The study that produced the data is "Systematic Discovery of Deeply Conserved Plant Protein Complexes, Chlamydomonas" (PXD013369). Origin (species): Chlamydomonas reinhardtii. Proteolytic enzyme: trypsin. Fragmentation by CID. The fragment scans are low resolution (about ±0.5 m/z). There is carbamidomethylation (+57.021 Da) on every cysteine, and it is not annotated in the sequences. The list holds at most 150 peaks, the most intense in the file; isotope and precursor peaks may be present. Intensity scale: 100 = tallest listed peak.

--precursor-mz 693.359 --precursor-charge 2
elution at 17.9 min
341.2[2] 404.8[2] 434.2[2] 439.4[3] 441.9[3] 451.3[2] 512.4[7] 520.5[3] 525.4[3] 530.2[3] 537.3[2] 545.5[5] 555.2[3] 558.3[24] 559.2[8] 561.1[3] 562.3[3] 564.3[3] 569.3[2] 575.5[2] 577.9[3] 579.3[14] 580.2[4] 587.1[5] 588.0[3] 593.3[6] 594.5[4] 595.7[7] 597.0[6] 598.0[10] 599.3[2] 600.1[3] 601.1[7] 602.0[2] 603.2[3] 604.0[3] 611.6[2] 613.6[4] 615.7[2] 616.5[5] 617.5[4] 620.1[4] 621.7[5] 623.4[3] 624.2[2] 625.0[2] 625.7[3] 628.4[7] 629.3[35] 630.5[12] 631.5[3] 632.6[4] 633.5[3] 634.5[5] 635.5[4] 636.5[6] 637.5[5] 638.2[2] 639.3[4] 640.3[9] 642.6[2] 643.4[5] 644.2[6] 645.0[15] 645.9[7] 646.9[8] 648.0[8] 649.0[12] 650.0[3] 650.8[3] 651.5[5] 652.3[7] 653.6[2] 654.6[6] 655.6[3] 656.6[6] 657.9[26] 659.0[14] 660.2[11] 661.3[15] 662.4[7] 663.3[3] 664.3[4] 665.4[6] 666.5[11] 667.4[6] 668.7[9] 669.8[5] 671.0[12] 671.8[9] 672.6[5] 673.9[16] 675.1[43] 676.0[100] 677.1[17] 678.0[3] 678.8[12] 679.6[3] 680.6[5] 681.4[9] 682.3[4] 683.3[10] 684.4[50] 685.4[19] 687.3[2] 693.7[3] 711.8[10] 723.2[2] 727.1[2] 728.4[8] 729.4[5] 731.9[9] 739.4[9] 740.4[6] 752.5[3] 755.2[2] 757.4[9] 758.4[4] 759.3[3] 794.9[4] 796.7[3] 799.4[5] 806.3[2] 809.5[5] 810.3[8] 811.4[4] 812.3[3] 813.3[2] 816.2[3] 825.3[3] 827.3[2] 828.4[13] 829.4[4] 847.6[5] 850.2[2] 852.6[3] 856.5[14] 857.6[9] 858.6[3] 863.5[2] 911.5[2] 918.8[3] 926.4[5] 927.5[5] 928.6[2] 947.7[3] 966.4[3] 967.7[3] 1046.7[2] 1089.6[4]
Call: SAAAGTAGAVAPASAGR
How sure: secure
Modifications: none | Calculated mass: 1384.7059 Da | Matched intensity: 21% | Bonds covered: 6 of 16 | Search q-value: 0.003 | Protein match: Uncharacterized protein (CHLRE_19g750147v5, A0A2K3CNC6) | Position in protein: 113-129 | Specificity: one end was not made by the enzyme
Peak labels:
b7 530.2
y6 558.3
y6 iso1 559.2
b8-H2O 569.3
y7 629.3
b9-H2O 640.3
prec-H2O^2 684.4
y8 728.4
b10-H2O 739.4
b10-H2O iso1 740.4
b10 757.4
b10 iso1 758.4
y9 799.4
b11 828.4
b11 iso1 829.4
y10 856.5
y10 iso1 857.6
y11 927.5
y11 iso1 928.6